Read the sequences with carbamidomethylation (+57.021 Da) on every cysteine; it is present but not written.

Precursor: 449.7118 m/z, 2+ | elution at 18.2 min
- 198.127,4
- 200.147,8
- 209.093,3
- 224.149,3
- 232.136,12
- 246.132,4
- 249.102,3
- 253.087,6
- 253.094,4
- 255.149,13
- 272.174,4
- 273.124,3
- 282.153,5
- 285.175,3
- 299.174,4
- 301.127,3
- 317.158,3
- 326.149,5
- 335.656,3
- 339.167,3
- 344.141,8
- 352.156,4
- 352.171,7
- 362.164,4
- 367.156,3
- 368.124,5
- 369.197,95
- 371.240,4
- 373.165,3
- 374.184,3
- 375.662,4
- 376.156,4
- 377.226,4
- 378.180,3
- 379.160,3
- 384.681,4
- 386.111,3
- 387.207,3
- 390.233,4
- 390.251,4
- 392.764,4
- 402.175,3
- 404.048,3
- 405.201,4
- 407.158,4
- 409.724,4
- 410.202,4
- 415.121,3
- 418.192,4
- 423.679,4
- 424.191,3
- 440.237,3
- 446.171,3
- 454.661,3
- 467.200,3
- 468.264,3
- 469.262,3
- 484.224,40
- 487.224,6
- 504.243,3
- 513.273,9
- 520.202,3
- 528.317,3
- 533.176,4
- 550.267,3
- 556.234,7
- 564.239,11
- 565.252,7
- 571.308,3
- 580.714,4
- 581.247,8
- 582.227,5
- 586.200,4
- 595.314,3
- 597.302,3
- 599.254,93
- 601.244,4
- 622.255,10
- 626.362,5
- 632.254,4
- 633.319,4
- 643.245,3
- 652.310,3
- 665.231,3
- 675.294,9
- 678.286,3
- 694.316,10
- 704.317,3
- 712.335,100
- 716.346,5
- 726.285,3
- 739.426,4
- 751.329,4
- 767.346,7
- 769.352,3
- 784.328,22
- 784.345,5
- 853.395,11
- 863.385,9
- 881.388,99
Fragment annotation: 232.136 -> y2 +GR, 369.197 -> y3 +H, 484.224 -> y4 +D, 599.254 -> y5 +D, 712.335 -> y6 +L, 352.171 -> y3-NH3, 467.200 -> y4-NH3, 581.247 -> y5-H2O, 582.227 -> y5-NH3, 694.316 -> y6-H2O, 272.174 -> a2, 387.207 -> a3, 253.094 -> internal DH, 344.141 -> internal LDD
Possible peptides:
  WLDDHGR (prob. 0.99)
PTMs: none; Intensity explained: 45%; Protein: Spx/MgsR-related protein (CCNA_01714, A0A0H3CA40); Position in protein: 20-26; Neutral mass: 897.409 Da; Order not fixed by the main ion series: G6-R7

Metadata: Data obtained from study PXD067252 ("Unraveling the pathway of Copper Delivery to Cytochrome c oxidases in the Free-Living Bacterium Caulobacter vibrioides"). Sample: Caulobacter vibrioides NA1000. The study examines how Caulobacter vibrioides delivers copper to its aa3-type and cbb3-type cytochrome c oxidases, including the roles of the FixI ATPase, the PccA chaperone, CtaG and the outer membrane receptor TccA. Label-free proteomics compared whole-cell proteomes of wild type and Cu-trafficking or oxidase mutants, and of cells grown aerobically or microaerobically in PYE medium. Conditions of this sample: strain: NA1000; material: whole cells. The peptides result from digestion with trypsin. What were the spectra measured on? timsTOF Pro.